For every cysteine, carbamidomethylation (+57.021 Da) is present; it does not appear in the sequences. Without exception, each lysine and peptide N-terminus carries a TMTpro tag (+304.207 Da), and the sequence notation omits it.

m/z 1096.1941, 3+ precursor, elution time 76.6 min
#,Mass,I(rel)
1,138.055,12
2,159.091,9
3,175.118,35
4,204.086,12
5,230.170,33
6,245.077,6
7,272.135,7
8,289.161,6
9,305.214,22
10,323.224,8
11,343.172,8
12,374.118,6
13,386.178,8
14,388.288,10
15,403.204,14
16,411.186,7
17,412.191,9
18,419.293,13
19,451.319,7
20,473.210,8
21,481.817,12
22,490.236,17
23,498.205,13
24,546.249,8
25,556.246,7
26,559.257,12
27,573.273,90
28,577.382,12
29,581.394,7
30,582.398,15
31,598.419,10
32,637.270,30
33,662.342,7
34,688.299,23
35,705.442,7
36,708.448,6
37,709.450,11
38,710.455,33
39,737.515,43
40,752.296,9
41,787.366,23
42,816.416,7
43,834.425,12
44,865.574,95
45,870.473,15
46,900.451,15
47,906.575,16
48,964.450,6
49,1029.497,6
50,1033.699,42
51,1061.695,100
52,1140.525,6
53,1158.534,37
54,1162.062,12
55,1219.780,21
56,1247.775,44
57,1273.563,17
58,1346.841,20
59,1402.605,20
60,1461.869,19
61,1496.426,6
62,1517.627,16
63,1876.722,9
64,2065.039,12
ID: KQPVWVDEDDEDEEIVDM[+15.9949]SNNR
How sure: 99%
Could also be: none found
Mods: oxidation on M18 | Molecular formula: C126[13C]14H218N32[15N]4O52S | Theoretical neutral mass: 3285.5593 Da | Precursor error: +0.4 ppm | Matched intensity: 73% | Backbone bonds with an ion: 15 of 21 | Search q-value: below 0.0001 | Taxon: Mus musculus | Measured neutral mass: 3285.560 Da
Marked peaks: 159.09 = imm. W, 175.12 = y1, 245.08 = int. DE, 272.14 = y2-NH3, 289.16 = y2, 305.21 = intact tag, 374.12 = int. EDE, 386.18 = y3-NH3, 403.20 = y3, 473.21 = y4-NH3, 481.82 = b3(2+), 490.24 = y4, 573.27 = y5-CH4SO, 637.27 = y5, 688.30 = y6-CH4SO, 737.52 = b1, 752.30 = y6, 787.37 = y7-CH4SO, 865.57 = b2, 900.45 = y8-CH4SO, 964.45 = y8, 1029.50 = y9-CH4SO, 1033.70 = a4, 1061.70 = b4, 1158.53 = y10-CH4SO, 1162.06 = b14(2+), 1219.78 = a5, 1247.78 = b5, 1273.56 = y11-CH4SO, 1346.84 = b6, 1402.61 = y12-CH4SO, 1461.87 = b7, 1517.63 = y13-CH4SO, 1876.72 = y16-CH4SO, 2065.04 = b12

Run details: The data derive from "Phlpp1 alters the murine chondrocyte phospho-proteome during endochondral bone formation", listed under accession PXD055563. The analysed material came from Mus musculus. The peptides come from proteins digested with trypsin. The spectra were recorded on Orbitrap Fusion Lumos.